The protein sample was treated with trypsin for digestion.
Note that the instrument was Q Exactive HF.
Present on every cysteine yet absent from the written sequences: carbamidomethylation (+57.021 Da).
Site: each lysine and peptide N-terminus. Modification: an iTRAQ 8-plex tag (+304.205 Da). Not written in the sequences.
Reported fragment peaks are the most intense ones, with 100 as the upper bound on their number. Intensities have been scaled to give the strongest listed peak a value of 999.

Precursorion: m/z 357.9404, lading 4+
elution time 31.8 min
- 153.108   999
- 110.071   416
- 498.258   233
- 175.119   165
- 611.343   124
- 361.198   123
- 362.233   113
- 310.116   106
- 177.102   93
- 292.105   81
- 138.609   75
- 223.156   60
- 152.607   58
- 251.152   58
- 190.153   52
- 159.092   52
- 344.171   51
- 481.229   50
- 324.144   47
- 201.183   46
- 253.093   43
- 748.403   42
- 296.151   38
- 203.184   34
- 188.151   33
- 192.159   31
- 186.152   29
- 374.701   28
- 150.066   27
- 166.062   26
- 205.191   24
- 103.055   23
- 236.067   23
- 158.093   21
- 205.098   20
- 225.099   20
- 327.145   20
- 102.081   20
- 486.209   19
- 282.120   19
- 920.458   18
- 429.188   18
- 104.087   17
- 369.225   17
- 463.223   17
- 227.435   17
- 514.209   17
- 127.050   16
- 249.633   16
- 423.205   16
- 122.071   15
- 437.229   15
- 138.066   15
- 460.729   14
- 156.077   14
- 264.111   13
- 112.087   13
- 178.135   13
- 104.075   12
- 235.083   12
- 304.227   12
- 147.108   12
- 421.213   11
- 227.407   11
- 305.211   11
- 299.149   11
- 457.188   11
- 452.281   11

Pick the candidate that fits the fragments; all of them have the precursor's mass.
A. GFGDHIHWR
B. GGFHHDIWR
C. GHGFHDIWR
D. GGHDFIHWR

GFGDHIHWR, option A. Compare the matched b and y ions: 10 for A, 3 for B, 4 for C and 7 for D.

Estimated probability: 99%
Marked peaks:
175.119: y1
361.198: y2
498.258: y3
249.633: y3^2
611.343: y4
748.403: y5
374.701: y5^2
920.458: y7
460.729: y7^2
362.233: b1
158.093: y1-17
344.171: y2-17
481.229: y3-17
310.116: int. GDH
437.229: int. IHW
110.071: H immonium
112.087: R-17 immonium
159.092: W immonium
305.211: tag ion